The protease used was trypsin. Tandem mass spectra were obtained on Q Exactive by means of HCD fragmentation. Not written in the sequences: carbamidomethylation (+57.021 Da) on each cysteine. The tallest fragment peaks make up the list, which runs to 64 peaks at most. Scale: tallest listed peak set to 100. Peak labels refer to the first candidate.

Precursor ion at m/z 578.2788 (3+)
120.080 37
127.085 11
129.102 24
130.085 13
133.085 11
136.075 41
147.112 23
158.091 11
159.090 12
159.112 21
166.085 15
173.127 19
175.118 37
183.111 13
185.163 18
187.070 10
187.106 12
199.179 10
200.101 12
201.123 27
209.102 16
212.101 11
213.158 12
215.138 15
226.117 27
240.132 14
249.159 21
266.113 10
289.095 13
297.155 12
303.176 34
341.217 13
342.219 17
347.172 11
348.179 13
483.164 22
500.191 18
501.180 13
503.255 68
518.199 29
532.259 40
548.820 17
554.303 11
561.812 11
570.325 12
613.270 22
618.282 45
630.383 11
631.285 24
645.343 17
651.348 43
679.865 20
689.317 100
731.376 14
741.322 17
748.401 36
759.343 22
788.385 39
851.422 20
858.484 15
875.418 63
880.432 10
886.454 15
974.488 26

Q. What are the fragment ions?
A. y1 = 175.118, y2 = 303.176, y4 = 503.255, y5 = 618.282, y6 = 689.317, y7 = 788.385, y8 = 875.418, y9 = 974.488, b2 = 289.095, b4 = 518.199, b5 = 631.285, b6 = 759.343, y1-17 = 158.091, b4-18 = 500.191, b5-18 = 613.270, int(VS-28) = 159.112, int(AD) = 187.070, int(VS) = 187.106, int(TL) = 215.138, int(LQV) = 341.217

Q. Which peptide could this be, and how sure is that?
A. QCQTLQVSVADAEQR
Confidence: near certain

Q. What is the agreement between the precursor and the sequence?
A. We calculate m/z 578.2809, so the error is -3.7 ppm.

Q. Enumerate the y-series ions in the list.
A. y1, y2, y4, y5, y6, y7, y8 and y9.

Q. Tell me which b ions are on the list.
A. b2, b4, b5 and b6.